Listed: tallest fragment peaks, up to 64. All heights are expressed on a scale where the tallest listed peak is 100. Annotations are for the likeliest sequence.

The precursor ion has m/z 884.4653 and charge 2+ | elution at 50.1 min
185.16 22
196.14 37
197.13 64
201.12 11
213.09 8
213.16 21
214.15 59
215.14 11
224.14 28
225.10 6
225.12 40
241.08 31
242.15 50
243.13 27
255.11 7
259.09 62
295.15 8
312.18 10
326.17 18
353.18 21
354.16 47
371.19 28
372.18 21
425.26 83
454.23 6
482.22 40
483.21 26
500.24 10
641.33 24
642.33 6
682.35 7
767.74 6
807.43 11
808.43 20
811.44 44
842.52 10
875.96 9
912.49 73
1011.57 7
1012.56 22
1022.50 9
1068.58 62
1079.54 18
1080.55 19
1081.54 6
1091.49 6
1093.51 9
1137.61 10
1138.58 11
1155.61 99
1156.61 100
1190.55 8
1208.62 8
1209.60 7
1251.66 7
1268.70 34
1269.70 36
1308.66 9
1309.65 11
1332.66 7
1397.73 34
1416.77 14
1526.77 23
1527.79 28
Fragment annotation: 197.13 = internal IT-18, 201.12 = internal LS, 214.15 = a_2, 215.14 = internal IT, 224.14 = b_2-18, 225.12 = b_2-17, 241.08 = internal EE-18, 242.15 = b_2, 243.13 = internal LE, 259.09 = internal EE, 295.15 = y_2-17, 312.18 = y_2, 353.18 = b_3-18, 354.16 = b_3-17, 371.19 = b_3, 372.18 = internal LEE, 425.26 = y_3, 482.22 = b_4-18, 483.21 = b_4-17, 500.24 = b_4, 641.33 = y_5, 682.35 = b_6-18, 811.44 = y_7, 875.96 = precursor-17^2, 912.49 = y_8, 1011.57 = y_9, 1068.58 = y_10, 1137.61 = y_11-18, 1138.58 = y_11-17, 1155.61 = y_11, 1156.61 = y_11 M+1, 1251.66 = y_12-17, 1268.70 = y_12, 1269.70 = y_12 M+1, 1397.73 = y_13, 1526.77 = y_14
Possible identities:
1. QLEELSGVTGITDIHR [very high, 99%]
Modifications: none
Chemical formula: C75H126N22O27
Calculated mass: 1766.9163 Da
Intensity explained: 78%
Backbone bonds with an ion: 11 of 15
From protein: isoleucine--tRNA ligase (LMXM_36_5620, E9ATZ6)
Position in protein: 524-539

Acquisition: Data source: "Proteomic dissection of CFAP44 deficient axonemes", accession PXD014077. Sample from Leishmania mexicana MHOM/GT/2001/U1103. Experimental condition: strain: MHOM/GT/2001/U1103 Cas9 T7; material: flagellar skeletons (axonemes) of promastigotes; genotype: parental (Cas9 T7); extract: detergent- and salt-insoluble flagellar skeleton fraction. Proteolytic enzyme: trypsin. Fragment spectra were generated by HCD and measured on Q Exactive.